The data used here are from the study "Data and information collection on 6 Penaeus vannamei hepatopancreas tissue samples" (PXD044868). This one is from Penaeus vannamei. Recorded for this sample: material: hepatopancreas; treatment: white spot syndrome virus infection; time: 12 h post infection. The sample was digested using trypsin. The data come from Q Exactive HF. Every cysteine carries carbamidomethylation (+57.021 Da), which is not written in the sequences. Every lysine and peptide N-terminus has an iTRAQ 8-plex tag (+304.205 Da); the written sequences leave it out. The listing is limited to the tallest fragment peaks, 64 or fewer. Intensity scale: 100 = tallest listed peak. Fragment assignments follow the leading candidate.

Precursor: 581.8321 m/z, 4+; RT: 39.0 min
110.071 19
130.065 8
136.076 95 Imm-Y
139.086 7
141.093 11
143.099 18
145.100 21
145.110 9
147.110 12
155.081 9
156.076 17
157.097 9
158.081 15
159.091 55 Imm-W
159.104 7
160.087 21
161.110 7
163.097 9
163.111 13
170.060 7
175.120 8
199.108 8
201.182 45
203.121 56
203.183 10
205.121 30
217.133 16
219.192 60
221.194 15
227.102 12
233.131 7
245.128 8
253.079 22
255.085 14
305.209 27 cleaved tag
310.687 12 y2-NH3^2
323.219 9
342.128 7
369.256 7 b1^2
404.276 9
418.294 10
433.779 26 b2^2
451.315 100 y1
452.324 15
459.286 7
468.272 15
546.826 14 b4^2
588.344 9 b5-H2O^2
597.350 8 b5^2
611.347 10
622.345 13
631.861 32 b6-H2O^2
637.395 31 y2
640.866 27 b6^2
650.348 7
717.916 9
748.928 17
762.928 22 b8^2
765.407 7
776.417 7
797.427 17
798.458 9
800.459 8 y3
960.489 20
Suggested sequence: KEPETSPFYWK - firm, 99%
Modified residues: only the fixed ones; Chemical formula: C89[13C]21H166N23[15N]3O28; Mass error: +0.5 ppm; Matched intensity: 40%; Protein: Fatty-acid amide hydrolase 2 (C7M84_015489, A0A3R7SM14); Order not shown by the fragments: P3-E4, P7-F8